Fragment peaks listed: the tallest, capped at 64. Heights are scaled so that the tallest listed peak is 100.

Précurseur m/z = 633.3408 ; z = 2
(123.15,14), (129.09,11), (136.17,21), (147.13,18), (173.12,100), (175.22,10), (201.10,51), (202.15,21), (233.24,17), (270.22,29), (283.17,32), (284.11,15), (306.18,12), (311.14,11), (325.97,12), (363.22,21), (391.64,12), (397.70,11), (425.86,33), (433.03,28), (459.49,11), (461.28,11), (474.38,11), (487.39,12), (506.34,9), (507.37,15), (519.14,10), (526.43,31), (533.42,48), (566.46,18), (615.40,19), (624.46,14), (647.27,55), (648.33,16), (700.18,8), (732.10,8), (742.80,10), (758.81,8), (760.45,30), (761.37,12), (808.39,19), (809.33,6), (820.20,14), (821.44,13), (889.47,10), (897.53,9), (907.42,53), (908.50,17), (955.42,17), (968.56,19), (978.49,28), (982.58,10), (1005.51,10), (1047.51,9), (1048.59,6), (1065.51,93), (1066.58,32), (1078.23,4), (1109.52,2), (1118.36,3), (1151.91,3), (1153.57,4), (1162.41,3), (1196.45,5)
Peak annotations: y1 147.13, y3 363.22, y6 647.27, y7 760.45, y8 907.42, y9 978.49, y10 1065.51, b2 201.10, b5 506.34, y1-H2O 129.09, y8-H2O 889.47, y10-H2O 1047.51, b3-H2O 270.22, a2 173.12, y5 or y10++ 533.42, precursor-H2O++ 624.46, y6 isotope 648.33, y7 isotope 761.37, y8 isotope 908.50, y10 isotope 1066.58
Assignment: SLSAFINGLDTK
Match confidence: near certain
Mods: none
Chemical formula: C56H92N14O19
Calculated mass: 1264.6663 Da
Precursor error: +0.6 ppm
Backbone bonds with an ion: 7 of 11
Organism: Danio rerio
Measured neutral mass: 1264.667 Da

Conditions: The sample was sourced from Danio rerio. Experimental condition: material: extracellular vesicles. Protease used: trypsin. These are HCD spectra acquired on LTQ Orbitrap. The fragment scans are low resolution (about ±0.5 m/z).